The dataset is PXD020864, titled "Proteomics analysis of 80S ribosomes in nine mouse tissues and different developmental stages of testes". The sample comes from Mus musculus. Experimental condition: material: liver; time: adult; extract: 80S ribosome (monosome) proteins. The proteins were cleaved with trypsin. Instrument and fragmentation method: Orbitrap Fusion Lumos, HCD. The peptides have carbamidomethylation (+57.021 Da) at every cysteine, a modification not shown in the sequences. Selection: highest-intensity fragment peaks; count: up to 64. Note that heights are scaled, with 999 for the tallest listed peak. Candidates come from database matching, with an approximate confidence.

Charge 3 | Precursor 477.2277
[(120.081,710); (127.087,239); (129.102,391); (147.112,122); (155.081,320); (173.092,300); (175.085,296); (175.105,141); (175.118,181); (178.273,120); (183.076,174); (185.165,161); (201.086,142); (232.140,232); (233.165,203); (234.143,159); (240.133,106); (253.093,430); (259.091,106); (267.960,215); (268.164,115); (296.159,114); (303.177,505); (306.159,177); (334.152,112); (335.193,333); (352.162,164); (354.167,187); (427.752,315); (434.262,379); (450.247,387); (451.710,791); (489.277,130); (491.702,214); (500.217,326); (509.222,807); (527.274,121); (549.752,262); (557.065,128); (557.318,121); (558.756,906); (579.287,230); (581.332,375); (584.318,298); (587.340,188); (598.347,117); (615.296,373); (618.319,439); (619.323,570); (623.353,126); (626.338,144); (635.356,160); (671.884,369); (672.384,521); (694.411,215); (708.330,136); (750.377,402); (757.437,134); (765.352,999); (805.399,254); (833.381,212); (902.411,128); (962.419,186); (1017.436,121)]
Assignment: EALVDHGEEFAGR (prob. 0.99)
Mods: none
Chemical formula: C61H92N18O22
Mass error: -1.5 ppm
Explained intensity: 49%
Backbone bonds with an ion: 11 of 12
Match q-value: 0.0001
Precursor neutral mass: 1428.661 Da
Residues whose order the peaks leave open: E1-A2
Interpreted peaks: 765.35 y7 | 558.76 y10²⁺ | 509.22 y9²⁺ | 451.71 y8²⁺ | 120.08 imm(F) | 303.18 y3 | 253.09 internal DH | 450.25 y4 | 615.30 y11²⁺ | 500.22 y9-H2O²⁺ | 173.09 a2 | 549.75 y10-H2O²⁺ | 232.14 y2 | 579.29 y5 | 833.38 b8-H2O | 962.42 b9-H2O | 175.12 y1 | 183.08 b2-H2O | 352.16 internal VDH | 201.09 b2 | 708.33 y6 | 902.41 y8 | 1017.44 y9 | 296.16 b3-H2O | 259.09 internal EE